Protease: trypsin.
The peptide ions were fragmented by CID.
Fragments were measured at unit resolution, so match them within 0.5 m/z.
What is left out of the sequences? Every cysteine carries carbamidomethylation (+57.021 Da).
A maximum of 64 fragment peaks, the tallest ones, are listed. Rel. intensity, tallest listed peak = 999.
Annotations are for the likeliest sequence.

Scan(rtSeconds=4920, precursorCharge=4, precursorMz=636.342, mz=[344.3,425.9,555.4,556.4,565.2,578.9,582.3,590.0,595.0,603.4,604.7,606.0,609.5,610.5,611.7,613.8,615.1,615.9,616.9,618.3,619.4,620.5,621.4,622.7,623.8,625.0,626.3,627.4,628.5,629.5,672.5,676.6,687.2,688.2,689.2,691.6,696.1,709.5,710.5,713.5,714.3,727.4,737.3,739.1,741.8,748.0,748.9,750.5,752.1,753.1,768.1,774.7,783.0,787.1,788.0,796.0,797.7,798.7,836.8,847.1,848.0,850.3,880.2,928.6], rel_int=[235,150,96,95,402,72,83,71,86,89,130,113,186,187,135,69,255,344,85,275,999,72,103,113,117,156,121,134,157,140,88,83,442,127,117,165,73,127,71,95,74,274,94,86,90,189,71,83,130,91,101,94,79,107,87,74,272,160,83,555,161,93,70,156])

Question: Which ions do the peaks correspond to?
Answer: 847.1 -> b17²⁺, 687.2 -> y5, 797.7 -> b16²⁺, 748.0 -> b15²⁺, 691.6 -> b14²⁺, 928.6 -> b18²⁺, 688.2 -> y5+i, 850.3 -> y6

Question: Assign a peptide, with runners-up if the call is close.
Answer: {"VNADEVGGEALGRLLVVYPWTQR": "almost certain"}

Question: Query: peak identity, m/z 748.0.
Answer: The peak at m/z 748.0 is the ion b15²⁺, which here means the first 15 residues (VNADEVGGEALGRLL), charge 2+.

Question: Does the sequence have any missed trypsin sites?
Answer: Cleavage was missed after R13, for a total of 1.

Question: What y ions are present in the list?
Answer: y5 and y6.